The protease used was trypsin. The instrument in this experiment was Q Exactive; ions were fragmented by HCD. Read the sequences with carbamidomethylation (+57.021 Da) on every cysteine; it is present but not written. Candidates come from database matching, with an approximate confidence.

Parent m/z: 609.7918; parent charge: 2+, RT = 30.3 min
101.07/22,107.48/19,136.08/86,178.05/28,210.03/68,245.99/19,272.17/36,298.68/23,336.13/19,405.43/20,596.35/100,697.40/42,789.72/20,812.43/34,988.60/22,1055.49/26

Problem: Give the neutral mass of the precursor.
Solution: Using (m/z − 1.00728) × 2, the mass is 1217.569 Da.

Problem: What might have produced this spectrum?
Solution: YDQDTPVQPR
Confidence in the match: very strong

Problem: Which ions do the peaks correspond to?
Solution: y5 at 596.35; immonium Y at 136.08; y6 at 697.40; y2 at 272.17; y7 at 812.43; y9 at 1055.49; y5 2+ at 298.68; immonium Q at 101.07

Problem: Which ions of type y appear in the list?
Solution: y2, y5, y6, y7 and y9.

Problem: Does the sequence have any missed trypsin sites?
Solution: It has none.

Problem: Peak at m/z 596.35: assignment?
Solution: For m/z 596.35, the assignment is y5: the last 5 residues (PVQPR), charge 1+.

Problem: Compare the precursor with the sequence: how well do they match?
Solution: The error is +1.1 ppm relative to the theoretical m/z of 609.7911.